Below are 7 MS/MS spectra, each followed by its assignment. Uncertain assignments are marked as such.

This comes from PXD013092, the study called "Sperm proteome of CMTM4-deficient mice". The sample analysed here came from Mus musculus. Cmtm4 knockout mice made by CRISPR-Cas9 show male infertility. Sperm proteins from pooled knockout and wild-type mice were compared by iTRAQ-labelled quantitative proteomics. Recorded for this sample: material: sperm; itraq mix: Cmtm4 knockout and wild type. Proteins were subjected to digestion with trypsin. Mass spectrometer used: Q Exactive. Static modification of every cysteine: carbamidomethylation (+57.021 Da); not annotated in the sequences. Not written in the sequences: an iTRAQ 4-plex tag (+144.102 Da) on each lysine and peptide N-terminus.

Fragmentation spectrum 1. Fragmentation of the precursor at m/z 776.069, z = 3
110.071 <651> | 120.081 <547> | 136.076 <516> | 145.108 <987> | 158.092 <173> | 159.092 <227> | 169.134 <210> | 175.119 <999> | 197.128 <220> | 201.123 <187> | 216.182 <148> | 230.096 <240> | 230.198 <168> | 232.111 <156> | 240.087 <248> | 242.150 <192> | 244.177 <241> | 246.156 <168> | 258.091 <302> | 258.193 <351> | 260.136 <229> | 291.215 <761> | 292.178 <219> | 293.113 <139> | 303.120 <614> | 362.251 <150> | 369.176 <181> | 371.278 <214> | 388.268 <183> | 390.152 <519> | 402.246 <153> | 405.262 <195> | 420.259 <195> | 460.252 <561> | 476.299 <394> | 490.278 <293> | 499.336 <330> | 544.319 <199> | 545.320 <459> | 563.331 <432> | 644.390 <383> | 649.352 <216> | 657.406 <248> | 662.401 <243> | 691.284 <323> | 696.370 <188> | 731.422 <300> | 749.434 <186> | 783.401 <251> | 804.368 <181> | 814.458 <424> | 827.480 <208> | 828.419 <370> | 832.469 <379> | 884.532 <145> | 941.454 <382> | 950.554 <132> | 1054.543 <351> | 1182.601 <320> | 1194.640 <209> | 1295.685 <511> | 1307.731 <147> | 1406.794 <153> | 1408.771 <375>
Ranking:
  VTDPVGDIVSFMHSFEEK via the M+1 peak (medium, 70%)
  other (very low, 30%)
Ions assigned:
110.071 <651> [immonium H] | 120.081 <547> [immonium F] | 136.076 <516> [unassigned] | 145.108 <987> [tag ion] | 158.092 <173> [unassigned] | 159.092 <227> [unassigned] | 169.134 <210> [unassigned] | 175.119 <999> [unassigned] | 197.128 <220> [unassigned] | 201.123 <187> [unassigned] | 216.182 <148> [a1] | 230.096 <240> [unassigned] | 230.198 <168> [unassigned] | 232.111 <156> [unassigned] | 240.087 <248> [unassigned] | 242.150 <192> [unassigned] | 244.177 <241> [b1] | 246.156 <168> [unassigned] | 258.091 <302> [unassigned] | 258.193 <351> [unassigned] | 260.136 <229> [unassigned] | 291.215 <761> [y1] | 292.178 <219> [unassigned] | 293.113 <139> [unassigned] | 303.120 <614> [unassigned] | 362.251 <150> [unassigned] | 369.176 <181> [internal DPVG] | 371.278 <214> [unassigned] | 388.268 <183> [unassigned] | 390.152 <519> [unassigned] | 402.246 <153> [y2-18] | 405.262 <195> [unassigned] | 420.259 <195> [y2] | 460.252 <561> [b3] | 476.299 <394> [unassigned] | 490.278 <293> [unassigned] | 499.336 <330> [unassigned] | 544.319 <199> [unassigned] | 545.320 <459> [unassigned] | 563.331 <432> [unassigned] | 644.390 <383> [unassigned] | 649.352 <216> [unassigned] | 657.406 <248> [unassigned] | 662.401 <243> [unassigned] | 691.284 <323> [unassigned] | 696.370 <188> [y4] | 731.422 <300> [unassigned] | 749.434 <186> [unassigned] | 783.401 <251> [y5] | 804.368 <181> [unassigned] | 814.458 <424> [unassigned] | 827.480 <208> [unassigned] | 828.419 <370> [b7] | 832.469 <379> [unassigned] | 884.532 <145> [unassigned] | 941.454 <382> [unassigned] | 950.554 <132> [unassigned] | 1054.543 <351> [unassigned] | 1182.601 <320> [unassigned] | 1194.640 <209> [unassigned] | 1295.685 <511> [unassigned] | 1307.731 <147> [unassigned] | 1406.794 <153> [unassigned] | 1408.771 <375> [unassigned]

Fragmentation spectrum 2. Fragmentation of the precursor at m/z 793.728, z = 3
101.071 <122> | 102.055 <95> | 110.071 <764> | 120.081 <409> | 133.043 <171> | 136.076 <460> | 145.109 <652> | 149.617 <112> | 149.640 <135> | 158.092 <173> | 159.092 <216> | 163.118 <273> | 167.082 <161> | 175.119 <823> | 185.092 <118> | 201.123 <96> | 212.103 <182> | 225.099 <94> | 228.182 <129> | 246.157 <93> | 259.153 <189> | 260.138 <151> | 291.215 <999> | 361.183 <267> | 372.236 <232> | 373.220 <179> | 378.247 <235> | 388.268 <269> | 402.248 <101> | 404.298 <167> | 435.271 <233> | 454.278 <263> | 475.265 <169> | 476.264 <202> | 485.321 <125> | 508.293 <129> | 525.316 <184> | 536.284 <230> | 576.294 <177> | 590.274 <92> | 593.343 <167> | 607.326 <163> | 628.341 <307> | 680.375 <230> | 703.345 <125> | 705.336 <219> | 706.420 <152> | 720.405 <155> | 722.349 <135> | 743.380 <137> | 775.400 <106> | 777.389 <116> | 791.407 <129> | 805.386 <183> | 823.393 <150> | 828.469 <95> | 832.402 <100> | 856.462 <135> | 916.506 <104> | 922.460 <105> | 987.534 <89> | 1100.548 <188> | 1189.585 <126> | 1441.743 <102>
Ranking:
  MTAQELSN[Deamidated]GISDSGHLYAALR (medium, 75%)
  other (very low, 25%)
Ions assigned:
101.071 <122> [immonium Q] | 102.055 <95> [immonium E] | 110.071 <764> [immonium H] | 120.081 <409> [unassigned] | 133.043 <171> [unassigned] | 136.076 <460> [immonium Y] | 145.109 <652> [tag ion] | 149.617 <112> [unassigned] | 149.640 <135> [unassigned] | 158.092 <173> [y1-17] | 159.092 <216> [unassigned] | 163.118 <273> [unassigned] | 167.082 <161> [unassigned] | 175.119 <823> [y1] | 185.092 <118> [unassigned] | 201.123 <96> [unassigned] | 212.103 <182> [unassigned] | 225.099 <94> [unassigned] | 228.182 <129> [unassigned] | 246.157 <93> [unassigned] | 259.153 <189> [unassigned] | 260.138 <151> [unassigned] | 291.215 <999> [unassigned] | 361.183 <267> [unassigned] | 372.236 <232> [unassigned] | 373.220 <179> [unassigned] | 378.247 <235> [unassigned] | 388.268 <269> [unassigned] | 402.248 <101> [unassigned] | 404.298 <167> [unassigned] | 435.271 <233> [unassigned] | 454.278 <263> [unassigned] | 475.265 <169> [unassigned] | 476.264 <202> [unassigned] | 485.321 <125> [unassigned] | 508.293 <129> [unassigned] | 525.316 <184> [unassigned] | 536.284 <230> [unassigned] | 576.294 <177> [b4] | 590.274 <92> [unassigned] | 593.343 <167> [y5] | 607.326 <163> [unassigned] | 628.341 <307> [unassigned] | 680.375 <230> [unassigned] | 703.345 <125> [unassigned] | 705.336 <219> [b5] | 706.420 <152> [y6] | 720.405 <155> [unassigned] | 722.349 <135> [unassigned] | 743.380 <137> [unassigned] | 775.400 <106> [unassigned] | 777.389 <116> [unassigned] | 791.407 <129> [unassigned] | 805.386 <183> [unassigned] | 823.393 <150> [unassigned] | 828.469 <95> [unassigned] | 832.402 <100> [unassigned] | 856.462 <135> [unassigned] | 916.506 <104> [unassigned] | 922.460 <105> [unassigned] | 987.534 <89> [y9] | 1100.548 <188> [unassigned] | 1189.585 <126> [y11] | 1441.743 <102> [unassigned]

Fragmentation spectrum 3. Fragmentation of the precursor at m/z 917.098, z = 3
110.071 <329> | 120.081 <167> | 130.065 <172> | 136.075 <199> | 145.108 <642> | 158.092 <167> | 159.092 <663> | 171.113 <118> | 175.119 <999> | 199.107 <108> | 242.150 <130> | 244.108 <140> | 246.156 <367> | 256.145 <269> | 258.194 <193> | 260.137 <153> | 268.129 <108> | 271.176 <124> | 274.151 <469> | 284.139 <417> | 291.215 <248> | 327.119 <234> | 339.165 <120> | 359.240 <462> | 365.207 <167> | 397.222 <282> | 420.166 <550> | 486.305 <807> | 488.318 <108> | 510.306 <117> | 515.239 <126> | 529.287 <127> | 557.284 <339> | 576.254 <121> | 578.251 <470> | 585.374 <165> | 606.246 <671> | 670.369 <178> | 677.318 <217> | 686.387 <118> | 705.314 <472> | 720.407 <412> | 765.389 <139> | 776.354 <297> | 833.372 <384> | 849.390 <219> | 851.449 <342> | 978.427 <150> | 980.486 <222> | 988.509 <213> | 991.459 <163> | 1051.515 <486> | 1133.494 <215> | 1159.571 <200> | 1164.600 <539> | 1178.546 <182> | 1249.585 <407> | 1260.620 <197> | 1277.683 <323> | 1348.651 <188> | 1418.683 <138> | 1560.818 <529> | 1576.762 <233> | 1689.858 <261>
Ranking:
  N[Deamidated]CWVAGWNPTSATGNHMTMSILR (high, 99%)
Modified residues: deamidation on N1
Theoretical neutral mass: 2748.2692 Da
Protein match: Inactive serine protease 54 (Prss54, Q7M756)
Ions assigned:
110.071 <329> [immonium H] | 120.081 <167> [unassigned] | 130.065 <172> [unassigned] | 136.075 <199> [unassigned] | 145.108 <642> [tag ion] | 158.092 <167> [y1-17] | 159.092 <663> [immonium W] | 171.113 <118> [unassigned] | 175.119 <999> [y1] | 199.107 <108> [unassigned] | 242.150 <130> [unassigned] | 244.108 <140> [unassigned] | 246.156 <367> [unassigned] | 256.145 <269> [unassigned] | 258.194 <193> [unassigned] | 260.137 <153> [b1] | 268.129 <108> [unassigned] | 271.176 <124> [y2-17] | 274.151 <469> [unassigned] | 284.139 <417> [unassigned] | 291.215 <248> [unassigned] | 327.119 <234> [unassigned] | 339.165 <120> [unassigned] | 359.240 <462> [unassigned] | 365.207 <167> [unassigned] | 397.222 <282> [unassigned] | 420.166 <550> [b2] | 486.305 <807> [unassigned] | 488.318 <108> [y4] | 510.306 <117> [unassigned] | 515.239 <126> [unassigned] | 529.287 <127> [unassigned] | 557.284 <339> [unassigned] | 576.254 <121> [unassigned] | 578.251 <470> [a3] | 585.374 <165> [unassigned] | 606.246 <671> [b3] | 670.369 <178> [unassigned] | 677.318 <217> [a4] | 686.387 <118> [unassigned] | 705.314 <472> [b4] | 720.407 <412> [y6] | 765.389 <139> [unassigned] | 776.354 <297> [b5] | 833.372 <384> [b6] | 849.390 <219> [unassigned] | 851.449 <342> [y7] | 978.427 <150> [unassigned] | 980.486 <222> [unassigned] | 988.509 <213> [y8] | 991.459 <163> [unassigned] | 1051.515 <486> [unassigned] | 1133.494 <215> [b8] | 1159.571 <200> [y10] | 1164.600 <539> [unassigned] | 1178.546 <182> [unassigned] | 1249.585 <407> [unassigned] | 1260.620 <197> [y11] | 1277.683 <323> [unassigned] | 1348.651 <188> [unassigned] | 1418.683 <138> [y13] | 1560.818 <529> [unassigned] | 1576.762 <233> [unassigned] | 1689.858 <261> [unassigned]

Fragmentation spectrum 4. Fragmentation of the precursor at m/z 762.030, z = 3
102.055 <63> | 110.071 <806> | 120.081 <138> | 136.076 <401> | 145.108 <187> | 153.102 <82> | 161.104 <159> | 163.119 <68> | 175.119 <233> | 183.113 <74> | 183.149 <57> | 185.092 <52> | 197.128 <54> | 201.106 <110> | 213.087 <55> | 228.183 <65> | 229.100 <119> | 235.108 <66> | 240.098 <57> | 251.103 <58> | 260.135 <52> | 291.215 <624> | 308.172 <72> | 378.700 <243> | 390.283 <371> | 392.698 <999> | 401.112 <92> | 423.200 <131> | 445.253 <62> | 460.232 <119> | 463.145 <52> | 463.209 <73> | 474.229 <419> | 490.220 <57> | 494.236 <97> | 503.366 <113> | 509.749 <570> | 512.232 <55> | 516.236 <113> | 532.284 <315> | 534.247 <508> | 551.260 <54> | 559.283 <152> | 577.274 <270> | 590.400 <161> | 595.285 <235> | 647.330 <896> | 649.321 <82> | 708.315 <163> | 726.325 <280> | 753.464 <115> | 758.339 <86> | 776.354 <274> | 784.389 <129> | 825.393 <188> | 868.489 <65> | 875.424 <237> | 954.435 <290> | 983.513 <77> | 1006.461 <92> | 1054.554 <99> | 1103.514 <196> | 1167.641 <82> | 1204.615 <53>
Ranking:
  YDATMVEINPMVEDSD[Dehydrated]GK (medium, 75%)
  YDATMVEINPMVEDS[Dehydrated]DGK (very low, 10%)
  other (very low, 15%)
Protein match: Succinate--CoA ligase [ADP-forming] subunit beta, mitochondrial (Sucla2, Q9Z2I9)
Ions assigned, taking the likeliest candidate:
102.055 <63> [immonium E] | 110.071 <806> [unassigned] | 120.081 <138> [unassigned] | 136.076 <401> [immonium Y] | 145.108 <187> [tag ion] | 153.102 <82> [unassigned] | 161.104 <159> [unassigned] | 163.119 <68> [unassigned] | 175.119 <233> [unassigned] | 183.113 <74> [unassigned] | 183.149 <57> [unassigned] | 185.092 <52> [unassigned] | 197.128 <54> [unassigned] | 201.106 <110> [unassigned] | 213.087 <55> [unassigned] | 228.183 <65> [unassigned] | 229.100 <119> [unassigned] | 235.108 <66> [unassigned] | 240.098 <57> [unassigned] | 251.103 <58> [unassigned] | 260.135 <52> [unassigned] | 291.215 <624> [y1] | 308.172 <72> [b1] | 378.700 <243> [unassigned] | 390.283 <371> [unassigned] | 392.698 <999> [unassigned] | 401.112 <92> [unassigned] | 423.200 <131> [b2] | 445.253 <62> [y3] | 460.232 <119> [unassigned] | 463.145 <52> [unassigned] | 463.209 <73> [unassigned] | 474.229 <419> [unassigned] | 490.220 <57> [unassigned] | 494.236 <97> [b3] | 503.366 <113> [unassigned] | 509.749 <570> [unassigned] | 512.232 <55> [unassigned] | 516.236 <113> [unassigned] | 532.284 <315> [y4] | 534.247 <508> [unassigned] | 551.260 <54> [unassigned] | 559.283 <152> [unassigned] | 577.274 <270> [b4-18] | 590.400 <161> [unassigned] | 595.285 <235> [b4] | 647.330 <896> [unassigned] | 649.321 <82> [unassigned] | 708.315 <163> [b5-18] | 726.325 <280> [b5] | 753.464 <115> [unassigned] | 758.339 <86> [y6-18] | 776.354 <274> [y6] | 784.389 <129> [unassigned] | 825.393 <188> [b6] | 868.489 <65> [unassigned] | 875.424 <237> [y7] | 954.435 <290> [b7] | 983.513 <77> [unassigned] | 1006.461 <92> [y8] | 1054.554 <99> [unassigned] | 1103.514 <196> [y9] | 1167.641 <82> [unassigned] | 1204.615 <53> [unassigned]

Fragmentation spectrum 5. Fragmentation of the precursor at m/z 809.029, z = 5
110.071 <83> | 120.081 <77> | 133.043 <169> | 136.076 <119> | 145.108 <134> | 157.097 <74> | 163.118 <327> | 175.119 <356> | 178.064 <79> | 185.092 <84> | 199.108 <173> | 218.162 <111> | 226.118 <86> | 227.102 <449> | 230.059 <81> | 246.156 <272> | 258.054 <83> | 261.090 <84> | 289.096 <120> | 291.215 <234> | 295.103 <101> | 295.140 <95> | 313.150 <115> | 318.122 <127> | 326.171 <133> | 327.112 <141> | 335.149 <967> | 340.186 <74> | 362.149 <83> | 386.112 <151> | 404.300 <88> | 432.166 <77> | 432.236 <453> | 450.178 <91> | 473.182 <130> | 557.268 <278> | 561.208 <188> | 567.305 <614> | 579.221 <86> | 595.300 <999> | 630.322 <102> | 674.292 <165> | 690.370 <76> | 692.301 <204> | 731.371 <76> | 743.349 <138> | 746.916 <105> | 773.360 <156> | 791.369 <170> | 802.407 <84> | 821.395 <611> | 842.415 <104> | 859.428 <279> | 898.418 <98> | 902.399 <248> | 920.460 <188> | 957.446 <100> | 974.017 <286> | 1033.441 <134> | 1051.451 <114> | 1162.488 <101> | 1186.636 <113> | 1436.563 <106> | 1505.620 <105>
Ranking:
  LEENTAGVGEIAPELPQSIPEVEIPTSRPTSHLIDR via the M+2 peak (fairly high, 90%)
Modified residues: only the fixed ones
Theoretical neutral mass: 4038.1031 Da
Protein match: Fibrous sheath CABYR-binding protein (Fscb, A1EGX6)
Ions assigned:
110.071 <83> [immonium H] | 120.081 <77> [unassigned] | 133.043 <169> [unassigned] | 136.076 <119> [unassigned] | 145.108 <134> [tag ion] | 157.097 <74> [unassigned] | 163.118 <327> [unassigned] | 175.119 <356> [y1] | 178.064 <79> [unassigned] | 185.092 <84> [unassigned] | 199.108 <173> [unassigned] | 218.162 <111> [unassigned] | 226.118 <86> [unassigned] | 227.102 <449> [unassigned] | 230.059 <81> [unassigned] | 246.156 <272> [unassigned] | 258.054 <83> [unassigned] | 261.090 <84> [unassigned] | 289.096 <120> [unassigned] | 291.215 <234> [unassigned] | 295.103 <101> [unassigned] | 295.140 <95> [unassigned] | 313.150 <115> [unassigned] | 318.122 <127> [unassigned] | 326.171 <133> [unassigned] | 327.112 <141> [unassigned] | 335.149 <967> [unassigned] | 340.186 <74> [unassigned] | 362.149 <83> [unassigned] | 386.112 <151> [unassigned] | 404.300 <88> [unassigned] | 432.166 <77> [unassigned] | 432.236 <453> [unassigned] | 450.178 <91> [unassigned] | 473.182 <130> [unassigned] | 557.268 <278> [unassigned] | 561.208 <188> [unassigned] | 567.305 <614> [unassigned] | 579.221 <86> [unassigned] | 595.300 <999> [unassigned] | 630.322 <102> [b4] | 674.292 <165> [unassigned] | 690.370 <76> [y12^2] | 692.301 <204> [unassigned] | 731.371 <76> [b5] | 743.349 <138> [unassigned] | 746.916 <105> [y13^2] | 773.360 <156> [unassigned] | 791.369 <170> [unassigned] | 802.407 <84> [b6] | 821.395 <611> [unassigned] | 842.415 <104> [unassigned] | 859.428 <279> [b7] | 898.418 <98> [unassigned] | 902.399 <248> [unassigned] | 920.460 <188> [unassigned] | 957.446 <100> [unassigned] | 974.017 <286> [y17^2] | 1033.441 <134> [unassigned] | 1051.451 <114> [unassigned] | 1162.488 <101> [unassigned] | 1186.636 <113> [y21^2] | 1436.563 <106> [unassigned] | 1505.620 <105> [unassigned]

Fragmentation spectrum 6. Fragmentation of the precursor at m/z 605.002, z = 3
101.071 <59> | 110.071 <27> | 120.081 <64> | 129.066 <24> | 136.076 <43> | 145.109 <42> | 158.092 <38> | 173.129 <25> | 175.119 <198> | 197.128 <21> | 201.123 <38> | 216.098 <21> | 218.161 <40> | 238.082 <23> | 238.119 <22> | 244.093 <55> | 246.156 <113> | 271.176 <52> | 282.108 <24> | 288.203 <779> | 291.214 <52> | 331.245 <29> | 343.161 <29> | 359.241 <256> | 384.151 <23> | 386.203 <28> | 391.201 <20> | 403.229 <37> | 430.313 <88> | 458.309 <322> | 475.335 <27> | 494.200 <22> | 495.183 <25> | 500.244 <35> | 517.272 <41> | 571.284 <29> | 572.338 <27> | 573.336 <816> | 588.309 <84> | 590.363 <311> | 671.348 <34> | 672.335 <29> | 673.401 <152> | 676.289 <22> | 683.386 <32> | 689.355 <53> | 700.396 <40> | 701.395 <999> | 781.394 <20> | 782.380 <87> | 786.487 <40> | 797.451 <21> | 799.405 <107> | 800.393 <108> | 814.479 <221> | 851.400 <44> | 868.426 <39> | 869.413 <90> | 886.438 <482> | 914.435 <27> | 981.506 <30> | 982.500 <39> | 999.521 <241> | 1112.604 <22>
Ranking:
  TLVDQILSQT[Dehydrated]ANDLR (very low, 35%)
  TLVDQILS[Dehydrated]QTANDLR (very low, 25%)
  other (low, 40%)
Ions assigned, taking the likeliest candidate:
101.071 <59> [immonium Q] | 110.071 <27> [unassigned] | 120.081 <64> [unassigned] | 129.066 <24> [unassigned] | 136.076 <43> [unassigned] | 145.109 <42> [tag ion] | 158.092 <38> [y1-17] | 173.129 <25> [internal LS-28] | 175.119 <198> [y1] | 197.128 <21> [unassigned] | 201.123 <38> [internal LS] | 216.098 <21> [internal SQ] | 218.161 <40> [a1] | 238.082 <23> [unassigned] | 238.119 <22> [unassigned] | 244.093 <55> [internal DQ] | 246.156 <113> [b1] | 271.176 <52> [y2-17] | 282.108 <24> [unassigned] | 288.203 <779> [y2] | 291.214 <52> [unassigned] | 331.245 <29> [a2] | 343.161 <29> [internal VDQ] | 359.241 <256> [b2] | 384.151 <23> [internal T[Dehydrated]AND] | 386.203 <28> [y3-17] | 391.201 <20> [y7-18^2] | 403.229 <37> [y3] | 430.313 <88> [a3] | 458.309 <322> [b3] | 475.335 <27> [unassigned] | 494.200 <22> [unassigned] | 495.183 <25> [unassigned] | 500.244 <35> [y4-17] | 517.272 <41> [y4] | 571.284 <29> [y5-17] | 572.338 <27> [unassigned] | 573.336 <816> [b4] | 588.309 <84> [y5] | 590.363 <311> [unassigned] | 671.348 <34> [y6] | 672.335 <29> [unassigned] | 673.401 <152> [a5] | 676.289 <22> [unassigned] | 683.386 <32> [b5-18] | 689.355 <53> [unassigned] | 700.396 <40> [unassigned] | 701.395 <999> [b5] | 781.394 <20> [y7-18] | 782.380 <87> [y7-17] | 786.487 <40> [a6] | 797.451 <21> [b6-17] | 799.405 <107> [y7] | 800.393 <108> [unassigned] | 814.479 <221> [b6] | 851.400 <44> [unassigned] | 868.426 <39> [y8-18] | 869.413 <90> [y8-17] | 886.438 <482> [y8] | 914.435 <27> [unassigned] | 981.506 <30> [y9-18] | 982.500 <39> [y9-17] | 999.521 <241> [y9] | 1112.604 <22> [y10]

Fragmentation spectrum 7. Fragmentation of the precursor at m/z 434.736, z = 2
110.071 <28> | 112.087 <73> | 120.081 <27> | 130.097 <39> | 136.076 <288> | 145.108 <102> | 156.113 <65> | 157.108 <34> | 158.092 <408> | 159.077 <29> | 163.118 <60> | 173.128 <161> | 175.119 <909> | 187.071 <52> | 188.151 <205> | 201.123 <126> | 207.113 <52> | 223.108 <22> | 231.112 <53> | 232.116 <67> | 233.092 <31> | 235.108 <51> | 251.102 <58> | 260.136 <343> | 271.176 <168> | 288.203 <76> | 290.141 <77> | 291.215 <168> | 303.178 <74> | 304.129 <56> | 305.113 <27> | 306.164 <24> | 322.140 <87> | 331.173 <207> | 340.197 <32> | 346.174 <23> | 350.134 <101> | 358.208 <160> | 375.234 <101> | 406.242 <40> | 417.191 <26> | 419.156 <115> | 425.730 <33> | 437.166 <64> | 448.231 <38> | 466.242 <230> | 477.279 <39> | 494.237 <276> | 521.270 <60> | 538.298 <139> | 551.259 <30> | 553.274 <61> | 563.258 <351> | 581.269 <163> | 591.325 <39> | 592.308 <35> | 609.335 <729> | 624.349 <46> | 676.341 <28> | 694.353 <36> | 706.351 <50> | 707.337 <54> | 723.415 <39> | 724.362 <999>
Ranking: unidentified